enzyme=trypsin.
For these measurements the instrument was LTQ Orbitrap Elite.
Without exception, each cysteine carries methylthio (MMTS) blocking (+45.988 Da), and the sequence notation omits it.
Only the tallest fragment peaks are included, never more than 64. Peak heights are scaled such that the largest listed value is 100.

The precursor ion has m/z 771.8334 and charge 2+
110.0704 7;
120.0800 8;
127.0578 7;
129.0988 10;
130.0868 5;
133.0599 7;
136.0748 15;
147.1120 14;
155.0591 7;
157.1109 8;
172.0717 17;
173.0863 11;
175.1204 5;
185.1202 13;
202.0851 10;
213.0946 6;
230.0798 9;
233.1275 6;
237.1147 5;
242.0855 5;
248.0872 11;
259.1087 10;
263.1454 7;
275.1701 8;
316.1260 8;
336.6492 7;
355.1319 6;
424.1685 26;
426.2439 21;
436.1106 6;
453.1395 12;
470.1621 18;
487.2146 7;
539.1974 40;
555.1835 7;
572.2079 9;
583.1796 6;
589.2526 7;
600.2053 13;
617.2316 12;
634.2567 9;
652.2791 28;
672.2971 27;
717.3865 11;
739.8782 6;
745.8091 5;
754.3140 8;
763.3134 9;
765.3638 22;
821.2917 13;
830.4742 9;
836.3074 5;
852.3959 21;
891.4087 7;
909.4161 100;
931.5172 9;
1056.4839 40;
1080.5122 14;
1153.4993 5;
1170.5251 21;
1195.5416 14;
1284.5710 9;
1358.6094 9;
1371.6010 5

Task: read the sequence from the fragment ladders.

With a charge of 2+, the precursor at m/z 771.8334 amounts to 1541.652 Da as a neutral molecule.

y series, read from the C-terminus, beginning at water plus a proton (19.018):
y1 147.1120: +128.0942 = K
y2 275.1701: +128.0581 = Q
y3 424.1685: +148.9984 = C(+45.99)
y4 539.1974: +115.0289 = D
y5 652.2791: +113.0817 = L/I
y6 765.3638: +113.0847 = L/I
y7 852.3959: +87.0321 = S
y8 909.4161: +57.0202 = G
y9 1056.4839: +147.0678 = F
y10 1170.5251: +114.0412 = N
y11 1284.5710: +114.0459 = N
y12 1371.6010: +87.0300 = S
Last y -> MH+ (whole peptide): 171.06 = possibly G + N (order not shown)

The b-ion series, read from the N-terminus, with a start of 1.007 (one proton):
b2 172.0717: +171.0644 = possibly G + N (order not shown)
b(n) 634.2567: +462.1850 = a gap, left open

That gives (171.0644 Da)SNNFGSLLDCQK; these steps do not settle the rest. I and L are not distinguished.

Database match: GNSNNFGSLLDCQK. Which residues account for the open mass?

171.0644 Da is GN, whose residues add up to 171.064.
Peptide mass: 1541.660 Da (calculated).

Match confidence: probable
Peaks accounted for: 909.4161 is y8, 1056.4839 is y9, 539.1974 is y4, 652.2791 is y5, 424.1685 is y3, 765.3638 is y6, 1170.5251 is y10, 852.3959 is y7, 470.1621 is b5-NH3, 172.0717 is b2, 147.1120 is y1, 617.2316 is b6-NH3, 1284.5710 is y11, 634.2567 is b6, 316.1260 is int NSN, 275.1701 is y2, 120.0800 is Imm-F, 355.1319 is b4-H2O, 130.0868 is y1-NH3, 1371.6010 is y12, 1153.4993 is y10-NH3